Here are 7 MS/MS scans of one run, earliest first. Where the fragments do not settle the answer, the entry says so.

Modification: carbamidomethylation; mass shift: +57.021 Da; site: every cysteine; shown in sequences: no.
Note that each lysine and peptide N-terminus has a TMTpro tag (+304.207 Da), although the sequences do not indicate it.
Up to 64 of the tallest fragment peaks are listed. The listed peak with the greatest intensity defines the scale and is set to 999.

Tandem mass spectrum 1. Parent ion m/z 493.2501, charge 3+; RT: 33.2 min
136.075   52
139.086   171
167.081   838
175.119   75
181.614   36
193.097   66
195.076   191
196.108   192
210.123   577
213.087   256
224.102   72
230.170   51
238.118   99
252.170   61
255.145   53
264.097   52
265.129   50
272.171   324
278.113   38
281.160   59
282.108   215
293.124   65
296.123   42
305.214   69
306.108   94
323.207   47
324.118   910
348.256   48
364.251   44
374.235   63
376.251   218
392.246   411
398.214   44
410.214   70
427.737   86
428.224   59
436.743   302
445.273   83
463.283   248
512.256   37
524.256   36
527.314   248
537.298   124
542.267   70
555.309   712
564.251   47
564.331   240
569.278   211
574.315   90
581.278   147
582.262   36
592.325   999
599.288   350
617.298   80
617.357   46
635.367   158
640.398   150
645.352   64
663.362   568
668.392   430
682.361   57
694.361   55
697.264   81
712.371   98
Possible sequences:
1. SYLLGNSS(ph)PR (70%)
2. SYLLGNS(ph)SPR (25%)
The site of the modification is ambiguous.
What each peak is, assuming the first:
136.075   52 (Imm-Y)
139.086   171 (unassigned)
167.081   838 (unassigned)
175.119   75 (y_1)
181.614   36 (unassigned)
193.097   66 (unassigned)
195.076   191 (unassigned)
196.108   192 (unassigned)
210.123   577 (unassigned)
213.087   256 (unassigned)
224.102   72 (unassigned)
230.170   51 (unassigned)
238.118   99 (unassigned)
252.170   61 (unassigned)
255.145   53 (y_2-NH3)
264.097   52 (unassigned)
265.129   50 (unassigned)
272.171   324 (y_2)
278.113   38 (unassigned)
281.160   59 (unassigned)
282.108   215 (unassigned)
293.124   65 (unassigned)
296.123   42 (unassigned)
305.214   69 (tag ion)
306.108   94 (unassigned)
323.207   47 (unassigned)
324.118   910 (unassigned)
348.256   48 (unassigned)
364.251   44 (a_1)
374.235   63 (unassigned)
376.251   218 (unassigned)
392.246   411 (b_1)
398.214   44 (unassigned)
410.214   70 (unassigned)
427.737   86 (unassigned)
428.224   59 (y_4-H3PO4)
436.743   302 (unassigned)
445.273   83 (unassigned)
463.283   248 (unassigned)
512.256   37 (unassigned)
524.256   36 (unassigned)
527.314   248 (a_2)
537.298   124 (b_2-H2O)
542.267   70 (y_5-H3PO4)
555.309   712 (b_2)
564.251   47 (unassigned)
564.331   240 (unassigned)
569.278   211 (unassigned)
574.315   90 (unassigned)
581.278   147 (unassigned)
582.262   36 (unassigned)
592.325   999 (unassigned)
599.288   350 (y_6-H3PO4)
617.298   80 (unassigned)
617.357   46 (unassigned)
635.367   158 (unassigned)
640.398   150 (a_3)
645.352   64 (unassigned)
663.362   568 (unassigned)
668.392   430 (b_3)
682.361   57 (unassigned)
694.361   55 (unassigned)
697.264   81 (y_6)
712.371   98 (y_7-H3PO4)

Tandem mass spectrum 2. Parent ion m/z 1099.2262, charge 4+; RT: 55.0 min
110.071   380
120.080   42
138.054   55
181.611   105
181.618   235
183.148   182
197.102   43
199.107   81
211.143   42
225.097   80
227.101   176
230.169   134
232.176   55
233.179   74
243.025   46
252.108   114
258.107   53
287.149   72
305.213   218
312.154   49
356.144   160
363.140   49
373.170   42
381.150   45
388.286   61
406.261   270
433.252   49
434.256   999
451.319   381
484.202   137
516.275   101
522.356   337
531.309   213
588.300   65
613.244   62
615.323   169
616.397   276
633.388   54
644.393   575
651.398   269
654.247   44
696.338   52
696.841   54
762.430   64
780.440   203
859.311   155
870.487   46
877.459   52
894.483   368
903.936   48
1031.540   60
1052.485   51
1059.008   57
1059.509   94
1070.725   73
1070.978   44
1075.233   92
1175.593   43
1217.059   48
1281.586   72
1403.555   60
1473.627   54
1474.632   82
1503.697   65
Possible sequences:
1. EPIPEEQEMDFRPVDEGEECS(ph)DSEGSHNEEAK (80%)
2. EPIPEEQEMDFRPVDEGEECSDS(ph)EGSHNEEAK (10%)
The site of the modification is ambiguous.
What each peak is, assuming the first:
110.071   380 (Imm-H)
120.080   42 (Imm-F)
138.054   55 (unassigned)
181.611   105 (unassigned)
181.618   235 (unassigned)
183.148   182 (int(PI-CO))
197.102   43 (int(SH-CO))
199.107   81 (int(PE-CO))
211.143   42 (int(PI))
225.097   80 (int(SH))
227.101   176 (int(PE))
230.169   134 (unassigned)
232.176   55 (unassigned)
233.179   74 (unassigned)
243.025   46 (unassigned)
252.108   114 (int(HN))
258.107   53 (int(EQ))
287.149   72 (unassigned)
305.213   218 (tag ion)
312.154   49 (int(PVD))
356.144   160 (int(PEE))
363.140   49 (int(HNE-H2O))
373.170   42 (unassigned)
381.150   45 (int(HNE))
388.286   61 (unassigned)
406.261   270 (a_1)
433.252   49 (unassigned)
434.256   999 (b_1)
451.319   381 (y_1)
484.202   137 (int(PEEQ))
516.275   101 (y_6^2)
522.356   337 (y_2)
531.309   213 (b_2)
588.300   65 (y_8^2)
613.244   62 (int(PEEQE))
615.323   169 (unassigned)
616.397   276 (a_3)
633.388   54 (y_3-H2O)
644.393   575 (b_3)
651.398   269 (y_3)
654.247   44 (unassigned)
696.338   52 (y_10^2)
696.841   54 (y_10^2 M+1)
762.430   64 (y_4-H2O)
780.440   203 (y_4)
859.311   155 (unassigned)
870.487   46 (b_5)
877.459   52 (y_5-NH3)
894.483   368 (y_5)
903.936   48 (unassigned)
1031.540   60 (y_6)
1052.485   51 (unassigned)
1059.008   57 (b_15^2)
1059.509   94 (b_15^2 M+1)
1070.725   73 (unassigned)
1070.978   44 (unassigned)
1075.233   92 (unassigned)
1175.593   43 (y_8)
1217.059   48 (unassigned)
1281.586   72 (unassigned)
1403.555   60 (unassigned)
1473.627   54 (unassigned)
1474.632   82 (unassigned)
1503.697   65 (unassigned)

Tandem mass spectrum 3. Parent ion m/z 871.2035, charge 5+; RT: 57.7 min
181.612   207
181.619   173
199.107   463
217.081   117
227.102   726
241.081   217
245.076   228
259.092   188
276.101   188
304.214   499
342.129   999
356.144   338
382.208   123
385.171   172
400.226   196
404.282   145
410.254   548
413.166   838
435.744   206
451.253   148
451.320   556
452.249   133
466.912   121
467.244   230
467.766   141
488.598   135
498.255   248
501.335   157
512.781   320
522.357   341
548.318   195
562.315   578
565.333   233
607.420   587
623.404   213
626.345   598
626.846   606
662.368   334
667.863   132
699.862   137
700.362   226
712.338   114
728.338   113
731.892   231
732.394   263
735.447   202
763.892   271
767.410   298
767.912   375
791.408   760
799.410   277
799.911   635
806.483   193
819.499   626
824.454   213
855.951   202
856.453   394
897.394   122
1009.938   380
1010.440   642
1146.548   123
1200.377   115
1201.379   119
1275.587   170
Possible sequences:
1. M(ox)LPHAPGVQM(ox)QAIPEDAIPEES(ph)GDEDEDDPDKR (90%)
What each peak is:
181.612   207 (unassigned)
181.619   173 (unassigned)
199.107   463 (unassigned)
217.081   117 (unassigned)
227.102   726 (unassigned)
241.081   217 (unassigned)
245.076   228 (unassigned)
259.092   188 (unassigned)
276.101   188 (unassigned)
304.214   499 (y_2^2)
342.129   999 (int(PED))
356.144   338 (int(PEE))
382.208   123 (int(PGVQ))
385.171   172 (unassigned)
400.226   196 (b_4^2)
404.282   145 (unassigned)
410.254   548 (y_4^2)
413.166   838 (int(PEDA))
435.744   206 (b_5^2)
451.253   148 (unassigned)
451.320   556 (unassigned)
452.249   133 (b_1)
466.912   121 (unassigned)
467.244   230 (unassigned)
467.766   141 (y_5^2)
488.598   135 (unassigned)
498.255   248 (unassigned)
501.335   157 (b_2-CH4SO)
512.781   320 (b_7^2)
522.357   341 (unassigned)
548.318   195 (unassigned)
562.315   578 (b_8^2)
565.333   233 (b_2)
607.420   587 (y_2)
623.404   213 (unassigned)
626.345   598 (b_9^2)
626.846   606 (b_9^2 M+1)
662.368   334 (unassigned)
667.863   132 (unassigned)
699.862   137 (b_10^2)
700.362   226 (b_10^2 M+1)
712.338   114 (unassigned)
728.338   113 (unassigned)
731.892   231 (unassigned)
732.394   263 (unassigned)
735.447   202 (b_4-CH4SO)
763.892   271 (b_11^2)
767.410   298 (unassigned)
767.912   375 (unassigned)
791.408   760 (unassigned)
799.410   277 (b_12^2)
799.911   635 (unassigned)
806.483   193 (b_5-CH4SO)
819.499   626 (y_4)
824.454   213 (unassigned)
855.951   202 (b_13^2)
856.453   394 (b_13^2 M+1)
897.394   122 (unassigned)
1009.938   380 (y_15-H3PO4^2)
1010.440   642 (y_15-H3PO4^2 M+1)
1146.548   123 (unassigned)
1200.377   115 (unassigned)
1201.379   119 (unassigned)
1275.587   170 (unassigned)

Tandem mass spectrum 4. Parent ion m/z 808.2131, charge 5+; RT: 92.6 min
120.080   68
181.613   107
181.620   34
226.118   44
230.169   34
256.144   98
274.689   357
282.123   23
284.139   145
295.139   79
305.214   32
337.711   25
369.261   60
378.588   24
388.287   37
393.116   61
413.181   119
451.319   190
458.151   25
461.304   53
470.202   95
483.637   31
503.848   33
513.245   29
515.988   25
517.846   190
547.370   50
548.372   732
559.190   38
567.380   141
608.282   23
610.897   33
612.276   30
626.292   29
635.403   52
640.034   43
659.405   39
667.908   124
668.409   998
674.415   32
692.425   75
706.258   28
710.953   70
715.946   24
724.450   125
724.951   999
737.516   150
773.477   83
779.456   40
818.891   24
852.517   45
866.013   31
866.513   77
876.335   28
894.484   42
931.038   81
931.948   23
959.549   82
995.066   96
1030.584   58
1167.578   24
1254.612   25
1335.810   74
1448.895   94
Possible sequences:
1. KPSLVSDLPWEGAAPQS(ph)PSFSGSEDSGSPK (80%)
2. KPSLVSDLPWEGAAPQSPS(ph)FSGSEDSGSPK (15%)
The site of the modification is ambiguous.
What each peak is, assuming the first:
120.080   68 (Imm-F)
181.613   107 (unassigned)
181.620   34 (unassigned)
226.118   44 (int(PQ))
230.169   34 (unassigned)
256.144   98 (int(PW-CO))
274.689   357 (y_2^2)
282.123   23 (unassigned)
284.139   145 (int(PW))
295.139   79 (unassigned)
305.214   32 (tag ion)
337.711   25 (y_4-H2O^2)
369.261   60 (b_1^2)
378.588   24 (unassigned)
388.287   37 (unassigned)
393.116   61 (int(PQS(ph)))
413.181   119 (int(PWE))
451.319   190 (y_1)
458.151   25 (unassigned)
461.304   53 (b_3^2)
470.202   95 (int(PWEG))
483.637   31 (unassigned)
503.848   33 (unassigned)
513.245   29 (unassigned)
515.988   25 (unassigned)
517.846   190 (b_4^2)
547.370   50 (unassigned)
548.372   732 (y_2)
559.190   38 (unassigned)
567.380   141 (b_5^2)
608.282   23 (unassigned)
610.897   33 (b_6^2)
612.276   30 (int(PWEGAA))
626.292   29 (unassigned)
635.403   52 (y_3)
640.034   43 (unassigned)
659.405   39 (b_7-H2O^2)
667.908   124 (unassigned)
668.409   998 (b_7^2)
674.415   32 (y_4-H2O)
692.425   75 (y_4)
706.258   28 (unassigned)
710.953   70 (unassigned)
715.946   24 (b_8-H2O^2)
724.450   125 (unassigned)
724.951   999 (b_8^2)
737.516   150 (b_1)
773.477   83 (b_9^2)
779.456   40 (y_5)
818.891   24 (unassigned)
852.517   45 (unassigned)
866.013   31 (unassigned)
866.513   77 (b_10^2)
876.335   28 (unassigned)
894.484   42 (y_6)
931.038   81 (b_11^2)
931.948   23 (unassigned)
959.549   82 (b_12^2)
995.066   96 (b_13^2)
1030.584   58 (b_14^2)
1167.578   24 (y_9)
1254.612   25 (y_10)
1335.810   74 (b_7)
1448.895   94 (b_8)

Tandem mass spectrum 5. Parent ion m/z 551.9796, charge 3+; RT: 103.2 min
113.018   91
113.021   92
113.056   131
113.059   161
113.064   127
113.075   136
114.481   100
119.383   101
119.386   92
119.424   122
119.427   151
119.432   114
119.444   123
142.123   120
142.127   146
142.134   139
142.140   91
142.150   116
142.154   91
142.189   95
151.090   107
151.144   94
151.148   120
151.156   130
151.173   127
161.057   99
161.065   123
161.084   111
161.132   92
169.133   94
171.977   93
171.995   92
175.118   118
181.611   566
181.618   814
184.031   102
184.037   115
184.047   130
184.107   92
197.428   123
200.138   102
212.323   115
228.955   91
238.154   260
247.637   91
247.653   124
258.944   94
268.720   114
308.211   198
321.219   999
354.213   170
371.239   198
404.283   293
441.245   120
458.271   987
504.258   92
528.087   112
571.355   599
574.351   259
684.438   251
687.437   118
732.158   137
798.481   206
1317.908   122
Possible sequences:
1. VTS(ph)LANLISPVR (65%)
2. VT(ph)SLANLISPVR (35%)
The site of the modification is ambiguous.
What each peak is, assuming the first:
113.018   91 (unassigned)
113.021   92 (unassigned)
113.056   131 (unassigned)
113.059   161 (unassigned)
113.064   127 (unassigned)
113.075   136 (unassigned)
114.481   100 (unassigned)
119.383   101 (unassigned)
119.386   92 (unassigned)
119.424   122 (unassigned)
119.427   151 (unassigned)
119.432   114 (unassigned)
119.444   123 (unassigned)
142.123   120 (unassigned)
142.127   146 (unassigned)
142.134   139 (unassigned)
142.140   91 (unassigned)
142.150   116 (unassigned)
142.154   91 (unassigned)
142.189   95 (unassigned)
151.090   107 (unassigned)
151.144   94 (unassigned)
151.148   120 (unassigned)
151.156   130 (unassigned)
151.173   127 (unassigned)
161.057   99 (unassigned)
161.065   123 (unassigned)
161.084   111 (unassigned)
161.132   92 (unassigned)
169.133   94 (unassigned)
171.977   93 (unassigned)
171.995   92 (unassigned)
175.118   118 (y_1)
181.611   566 (unassigned)
181.618   814 (unassigned)
184.031   102 (unassigned)
184.037   115 (unassigned)
184.047   130 (unassigned)
184.107   92 (unassigned)
197.428   123 (unassigned)
200.138   102 (unassigned)
212.323   115 (unassigned)
228.955   91 (unassigned)
238.154   260 (unassigned)
247.637   91 (unassigned)
247.653   124 (unassigned)
258.944   94 (unassigned)
268.720   114 (unassigned)
308.211   198 (unassigned)
321.219   999 (unassigned)
354.213   170 (y_3-NH3)
371.239   198 (y_3)
404.283   293 (b_1)
441.245   120 (y_4-NH3)
458.271   987 (y_4)
504.258   92 (unassigned)
528.087   112 (unassigned)
571.355   599 (y_5)
574.351   259 (b_3-H3PO4)
684.438   251 (y_6)
687.437   118 (b_4-H3PO4)
732.158   137 (unassigned)
798.481   206 (y_7)
1317.908   122 (unassigned)

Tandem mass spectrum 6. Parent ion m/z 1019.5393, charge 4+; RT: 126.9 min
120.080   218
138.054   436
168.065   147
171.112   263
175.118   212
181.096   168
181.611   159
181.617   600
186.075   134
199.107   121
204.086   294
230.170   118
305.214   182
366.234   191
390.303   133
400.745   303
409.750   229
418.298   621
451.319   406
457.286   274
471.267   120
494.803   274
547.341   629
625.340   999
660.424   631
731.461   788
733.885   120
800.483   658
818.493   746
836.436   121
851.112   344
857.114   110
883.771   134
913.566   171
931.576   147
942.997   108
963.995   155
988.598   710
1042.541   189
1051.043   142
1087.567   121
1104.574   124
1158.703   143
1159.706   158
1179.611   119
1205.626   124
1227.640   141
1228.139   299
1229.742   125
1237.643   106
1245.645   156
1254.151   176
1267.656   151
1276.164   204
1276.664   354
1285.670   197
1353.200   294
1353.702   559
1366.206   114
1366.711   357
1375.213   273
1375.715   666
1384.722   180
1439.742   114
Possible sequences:
1. LELASLGLGAPT(ph)PPSGLSQGPTSWLRPPPTSPGPQAR (30%)
2. LELASLGLGAPTPPSGLSQGPTS(ph)WLRPPPTSPGPQAR (15%)
3. LELASLGLGAPTPPS(ph)GLSQGPTSWLRPPPTSPGPQAR (15%)
4. LELASLGLGAPTPPSGLS(ph)QGPTSWLRPPPTSPGPQAR (15%)
The site of the modification is ambiguous.
What each peak is, assuming the first:
120.080   218 (unassigned)
138.054   436 (unassigned)
168.065   147 (unassigned)
171.112   263 (int(LG))
175.118   212 (y_1)
181.096   168 (int(PT-H2O))
181.611   159 (unassigned)
181.617   600 (unassigned)
186.075   134 (unassigned)
199.107   121 (int(PT))
204.086   294 (unassigned)
230.170   118 (unassigned)
305.214   182 (tag ion)
366.234   191 (unassigned)
390.303   133 (a_1)
400.745   303 (unassigned)
409.750   229 (unassigned)
418.298   621 (b_1)
451.319   406 (unassigned)
457.286   274 (unassigned)
471.267   120 (y_4)
494.803   274 (unassigned)
547.341   629 (b_2)
625.340   999 (y_6)
660.424   631 (b_3)
731.461   788 (b_4)
733.885   120 (unassigned)
800.483   658 (b_5-H2O)
818.493   746 (b_5)
836.436   121 (unassigned)
851.112   344 (unassigned)
857.114   110 (unassigned)
883.771   134 (unassigned)
913.566   171 (b_6-H2O)
931.576   147 (b_6)
942.997   108 (y_18-NH3^2)
963.995   155 (unassigned)
988.598   710 (b_7)
1042.541   189 (unassigned)
1051.043   142 (unassigned)
1087.567   121 (unassigned)
1104.574   124 (y_11)
1158.703   143 (b_9)
1159.706   158 (b_9 M+1)
1179.611   119 (unassigned)
1205.626   124 (unassigned)
1227.640   141 (unassigned)
1228.139   299 (unassigned)
1229.742   125 (b_10)
1237.643   106 (unassigned)
1245.645   156 (unassigned)
1254.151   176 (unassigned)
1267.656   151 (unassigned)
1276.164   204 (y_25-NH3^2)
1276.664   354 (y_25-NH3^2 M+1)
1285.670   197 (unassigned)
1353.200   294 (unassigned)
1353.702   559 (unassigned)
1366.206   114 (unassigned)
1366.711   357 (unassigned)
1375.213   273 (unassigned)
1375.715   666 (unassigned)
1384.722   180 (unassigned)
1439.742   114 (unassigned)

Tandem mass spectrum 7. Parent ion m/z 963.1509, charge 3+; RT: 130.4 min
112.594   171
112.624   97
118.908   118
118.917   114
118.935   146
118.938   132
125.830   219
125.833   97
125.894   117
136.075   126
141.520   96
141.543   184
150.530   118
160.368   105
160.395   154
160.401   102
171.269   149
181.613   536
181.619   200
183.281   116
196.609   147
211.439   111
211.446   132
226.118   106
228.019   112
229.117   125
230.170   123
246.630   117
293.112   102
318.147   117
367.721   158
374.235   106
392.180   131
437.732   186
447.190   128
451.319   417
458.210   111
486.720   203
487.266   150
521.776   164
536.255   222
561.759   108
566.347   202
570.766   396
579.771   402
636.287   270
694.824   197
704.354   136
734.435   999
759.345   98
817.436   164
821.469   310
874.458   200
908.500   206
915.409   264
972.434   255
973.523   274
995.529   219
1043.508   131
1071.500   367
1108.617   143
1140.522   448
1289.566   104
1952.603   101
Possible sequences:
1. S(ph)ESGGLGVSMVEYVLSSSPADK (70%)
2. SES(ph)GGLGVSMVEYVLSSSPADK (25%)
The site of the modification is ambiguous.
What each peak is, assuming the first:
112.594   171 (unassigned)
112.624   97 (unassigned)
118.908   118 (unassigned)
118.917   114 (unassigned)
118.935   146 (unassigned)
118.938   132 (unassigned)
125.830   219 (unassigned)
125.833   97 (unassigned)
125.894   117 (unassigned)
136.075   126 (Imm-Y)
141.520   96 (unassigned)
141.543   184 (unassigned)
150.530   118 (unassigned)
160.368   105 (unassigned)
160.395   154 (unassigned)
160.401   102 (unassigned)
171.269   149 (unassigned)
181.613   536 (unassigned)
181.619   200 (unassigned)
183.281   116 (unassigned)
196.609   147 (unassigned)
211.439   111 (unassigned)
211.446   132 (unassigned)
226.118   106 (unassigned)
228.019   112 (unassigned)
229.117   125 (int(VE))
230.170   123 (unassigned)
246.630   117 (unassigned)
293.112   102 (int(EY))
318.147   117 (int(VSM))
367.721   158 (y_4^2)
374.235   106 (unassigned)
392.180   131 (int(VEY))
437.732   186 (unassigned)
447.190   128 (int(SMVE))
451.319   417 (y_1)
458.210   111 (unassigned)
486.720   203 (unassigned)
487.266   150 (unassigned)
521.776   164 (unassigned)
536.255   222 (unassigned)
561.759   108 (unassigned)
566.347   202 (y_2)
570.766   396 (unassigned)
579.771   402 (unassigned)
636.287   270 (unassigned)
694.824   197 (unassigned)
704.354   136 (b_5-H3PO4)
734.435   999 (y_4)
759.345   98 (unassigned)
817.436   164 (b_6-H3PO4)
821.469   310 (y_5)
874.458   200 (b_7-H3PO4)
908.500   206 (y_6)
915.409   264 (b_6)
972.434   255 (b_7)
973.523   274 (b_8-H3PO4)
995.529   219 (y_7)
1043.508   131 (a_8)
1071.500   367 (b_8)
1108.617   143 (y_8)
1140.522   448 (b_9-H2O)
1289.566   104 (b_10)
1952.603   101 (unassigned)

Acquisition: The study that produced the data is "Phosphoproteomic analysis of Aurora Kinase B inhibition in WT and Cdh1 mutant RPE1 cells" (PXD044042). This sample is of Homo sapiens origin. Sample conditions: strain: RPE1; material: cells; tmt mix: wild type and Cdh1 mutant, barasertib and untreated. The proteins had been digested by trypsin. Acquisition details: instrument Orbitrap Eclipse, fragmentation HCD.